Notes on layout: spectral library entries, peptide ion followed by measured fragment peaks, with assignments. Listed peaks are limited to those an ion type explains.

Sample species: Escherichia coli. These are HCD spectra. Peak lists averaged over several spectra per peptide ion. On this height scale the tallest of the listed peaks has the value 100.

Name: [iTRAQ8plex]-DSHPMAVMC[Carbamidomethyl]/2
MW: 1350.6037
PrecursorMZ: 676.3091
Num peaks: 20
104.054 12 M immonium
110.073 27 H immonium
133.044 10 C(cam) immonium
179.050 74 y1
300.140 48 int(PMA)
305.212 28 tag ion
310.091 27 y2
371.196 38 b4^2
399.210 14 int(PMAV)
420.240 42 b1
436.717 70 b5^2
472.237 100 b6^2
489.263 8 b2-H2O
507.273 28 b2
521.773 14 b7^2
616.338 27 a3
626.322 17 b3-H2O
644.333 76 b3
872.426 7 b5
943.464 10 b6
Est. probability: 99%